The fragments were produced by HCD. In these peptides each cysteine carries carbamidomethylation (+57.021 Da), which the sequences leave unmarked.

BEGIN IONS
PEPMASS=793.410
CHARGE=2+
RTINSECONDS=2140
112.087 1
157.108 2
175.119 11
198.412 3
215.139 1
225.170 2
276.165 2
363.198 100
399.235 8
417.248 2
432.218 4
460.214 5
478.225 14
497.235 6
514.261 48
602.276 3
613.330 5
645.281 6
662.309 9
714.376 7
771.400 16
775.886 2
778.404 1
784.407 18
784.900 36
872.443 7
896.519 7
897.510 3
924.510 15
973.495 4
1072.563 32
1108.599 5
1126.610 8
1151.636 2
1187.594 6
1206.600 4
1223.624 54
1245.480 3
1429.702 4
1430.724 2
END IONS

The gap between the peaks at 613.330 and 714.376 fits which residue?
Spacing 101.046 -> threonine (T), residue mass 101.048.

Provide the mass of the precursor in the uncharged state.
The calculation (m/z − 1.00728) × 2 returns 1584.805 Da.

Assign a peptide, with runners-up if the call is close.
#1 RIEDVTPIPSDSTR	99%

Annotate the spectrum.
112.087	immonium R-NH3
157.108	y1-H2O
175.119	y1
276.165	y2
363.198	y3
399.235	b3
460.214	y4-H2O
478.225	y4
497.235	b4-NH3
514.261	b4
613.330	b5
645.281	y6-NH3
662.309	y6
714.376	b6
784.407	precursor-H2O++
784.900	precursor-NH3++
872.443	y8
896.519	a8
924.510	b8
973.495	y9
1072.563	y10
1108.599	b10
1187.594	y11
1206.600	b11-NH3
1223.624	b11
1429.702	y13

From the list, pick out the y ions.
y1, y2, y3, y4, y6, y8, y9, y10, y11 and y13.